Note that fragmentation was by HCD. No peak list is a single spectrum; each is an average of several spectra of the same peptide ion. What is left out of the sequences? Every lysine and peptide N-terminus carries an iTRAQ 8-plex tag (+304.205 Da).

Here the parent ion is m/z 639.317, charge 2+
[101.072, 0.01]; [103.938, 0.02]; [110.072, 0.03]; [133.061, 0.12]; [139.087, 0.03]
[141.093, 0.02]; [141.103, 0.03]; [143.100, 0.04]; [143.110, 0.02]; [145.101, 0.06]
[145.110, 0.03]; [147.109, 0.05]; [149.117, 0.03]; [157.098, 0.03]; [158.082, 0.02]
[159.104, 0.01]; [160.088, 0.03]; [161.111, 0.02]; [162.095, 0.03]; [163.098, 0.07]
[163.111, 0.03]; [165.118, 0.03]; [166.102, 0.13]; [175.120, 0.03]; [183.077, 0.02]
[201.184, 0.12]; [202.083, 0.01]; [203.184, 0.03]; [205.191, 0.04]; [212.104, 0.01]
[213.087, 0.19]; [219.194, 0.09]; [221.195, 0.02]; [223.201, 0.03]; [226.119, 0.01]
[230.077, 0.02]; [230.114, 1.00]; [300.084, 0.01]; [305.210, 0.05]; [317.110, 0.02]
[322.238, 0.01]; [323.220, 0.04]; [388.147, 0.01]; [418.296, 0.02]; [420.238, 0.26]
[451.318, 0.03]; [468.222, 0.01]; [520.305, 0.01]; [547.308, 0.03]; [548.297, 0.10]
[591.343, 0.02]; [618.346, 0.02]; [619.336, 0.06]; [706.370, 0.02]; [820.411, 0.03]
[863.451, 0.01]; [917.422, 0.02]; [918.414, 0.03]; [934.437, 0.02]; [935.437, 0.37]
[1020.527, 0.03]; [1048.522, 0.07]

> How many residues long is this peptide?
9 residues.

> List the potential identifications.
N(deam)QASNDLPN [very high, 99%]

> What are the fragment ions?
101.072 immonium Q, 133.061 y1, 202.083 internal-SN, 212.104 y2-H2O, 213.087 y2-NH3, 230.077 internal-ND, 230.114 y2, 305.210 cleaved tag, 317.110 internal-SND, 388.147 internal-ASND, 420.238 b1, 520.305 a2, 548.297 b2, 591.343 a3, 619.336 b3, 706.370 b4, 820.411 b5, 917.422 b6-H2O, 918.414 b6-NH3, 935.437 b6, 1020.527 a7, 1048.522 b7